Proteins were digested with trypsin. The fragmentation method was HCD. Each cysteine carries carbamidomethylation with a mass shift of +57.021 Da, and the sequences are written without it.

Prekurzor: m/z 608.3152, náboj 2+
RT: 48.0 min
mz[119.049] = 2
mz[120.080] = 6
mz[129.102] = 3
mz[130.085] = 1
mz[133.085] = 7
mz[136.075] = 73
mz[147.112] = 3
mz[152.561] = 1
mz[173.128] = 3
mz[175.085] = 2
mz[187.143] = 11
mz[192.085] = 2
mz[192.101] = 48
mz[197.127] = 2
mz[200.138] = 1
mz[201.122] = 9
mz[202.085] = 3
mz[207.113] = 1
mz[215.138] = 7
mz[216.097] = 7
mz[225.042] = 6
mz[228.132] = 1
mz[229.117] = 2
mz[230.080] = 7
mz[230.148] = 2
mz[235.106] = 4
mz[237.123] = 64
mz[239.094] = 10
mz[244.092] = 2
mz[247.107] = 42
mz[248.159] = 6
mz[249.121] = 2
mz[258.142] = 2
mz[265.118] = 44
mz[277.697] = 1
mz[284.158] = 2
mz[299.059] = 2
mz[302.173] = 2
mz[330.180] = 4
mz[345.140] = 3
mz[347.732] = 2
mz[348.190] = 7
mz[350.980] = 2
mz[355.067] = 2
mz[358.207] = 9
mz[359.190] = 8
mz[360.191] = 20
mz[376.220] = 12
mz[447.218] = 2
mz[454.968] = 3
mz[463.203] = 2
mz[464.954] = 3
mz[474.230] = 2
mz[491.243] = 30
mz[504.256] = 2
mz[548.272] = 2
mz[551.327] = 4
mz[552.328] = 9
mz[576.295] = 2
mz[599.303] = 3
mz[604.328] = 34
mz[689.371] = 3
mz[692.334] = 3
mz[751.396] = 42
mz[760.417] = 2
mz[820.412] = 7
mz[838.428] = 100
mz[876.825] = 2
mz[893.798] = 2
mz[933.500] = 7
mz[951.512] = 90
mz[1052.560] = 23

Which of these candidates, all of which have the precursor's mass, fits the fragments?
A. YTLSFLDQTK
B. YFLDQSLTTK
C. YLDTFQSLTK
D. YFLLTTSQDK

A, which is YTLSFLDQTK. b and y ions that find a matching peak: 10 for A, 3 for B, 3 for C and 2 for D.

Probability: 0.99
Peak identities: y7 838.428 | y8 951.512 | imm(Y) 136.075 | a2 237.123 | b2 265.118 | b2-H2O 247.107 | y6 751.396 | y5 604.328 | y4 491.243 | y9 1052.560 | b3-H2O 360.191 | y3 376.220 | int(TL-CO) 187.143 | y3-H2O 358.207 | int(LS) 201.122 | y3-NH3 359.190 | y8-H2O 933.500 | y7-H2O 820.412 | int(TL) 215.138 | int(DQ-CO) 216.097 | int(LSF) 348.190 | imm(F) 120.080 | y2 248.159 | int(LSF-H2O) 330.180 | int(SF) 235.106 | int(LS-CO) 173.128 | y1 147.112 | int(DQT) 345.140 | parent-H2O++ 599.303 | y1-H2O 129.102 | int(TLS-H2O) 284.158 | int(LD) 229.117 | b4-H2O 447.218 | int(TLS) 302.173 | int(TL-H2O) 197.127 | int(DQ) 244.092 | y2-H2O 230.148 | int(SF-CO) 207.113 | y1-NH3 130.085